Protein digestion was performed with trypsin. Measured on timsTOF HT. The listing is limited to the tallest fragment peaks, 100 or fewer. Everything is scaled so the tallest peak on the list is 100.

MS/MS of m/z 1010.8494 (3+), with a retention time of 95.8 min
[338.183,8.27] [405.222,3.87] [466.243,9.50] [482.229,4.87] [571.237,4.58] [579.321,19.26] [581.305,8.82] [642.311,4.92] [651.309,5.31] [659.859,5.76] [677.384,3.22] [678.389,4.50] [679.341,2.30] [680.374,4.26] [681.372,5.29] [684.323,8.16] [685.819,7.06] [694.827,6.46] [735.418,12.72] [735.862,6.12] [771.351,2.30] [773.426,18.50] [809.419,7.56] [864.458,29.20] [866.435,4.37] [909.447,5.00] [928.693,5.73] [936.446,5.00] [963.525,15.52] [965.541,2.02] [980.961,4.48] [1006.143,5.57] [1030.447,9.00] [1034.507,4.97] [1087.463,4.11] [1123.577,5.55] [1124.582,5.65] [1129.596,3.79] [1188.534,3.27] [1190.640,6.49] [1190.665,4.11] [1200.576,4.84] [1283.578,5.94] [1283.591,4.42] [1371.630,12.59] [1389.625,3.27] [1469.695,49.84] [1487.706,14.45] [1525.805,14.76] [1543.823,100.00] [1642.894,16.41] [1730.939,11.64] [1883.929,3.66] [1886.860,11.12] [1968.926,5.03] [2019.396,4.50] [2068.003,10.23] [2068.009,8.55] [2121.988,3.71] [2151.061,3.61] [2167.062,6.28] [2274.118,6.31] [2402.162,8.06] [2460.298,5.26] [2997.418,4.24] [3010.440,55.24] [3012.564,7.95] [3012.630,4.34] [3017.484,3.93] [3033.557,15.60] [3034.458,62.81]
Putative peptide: DPDSGVLSC(cam)VGTLSVPAGQQVVEGVLQYR 0.98
Calculated monoisotopic mass: 3029.5128 Da
Precursor error: +4.5 ppm
Explained intensity: 50%
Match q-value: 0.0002
Residues the ladder does not order: D1-V6, C9-V10, L13-S14, P16-G18, Y28-R29
What each peak is: y2 = 338.183, y3 = 466.243, b6 = 571.237, y4 = 579.321, internal PAGQQV = 581.305, y11++ = 659.859, y5 = 678.389, b7 = 684.323, y6 = 735.418, b8 = 771.351, y7 = 864.458, y8 = 963.525, b10 = 1030.447, b11 = 1087.463, b12 = 1188.534, y10 = 1190.665, b13-H2O = 1283.591, b15-H2O = 1469.695, b15 = 1487.706, y14-H2O = 1525.805, y14 = 1543.823, y15 = 1642.894, b20 = 1968.926, b21 = 2068.003, b22 = 2167.062, y23 = 2460.298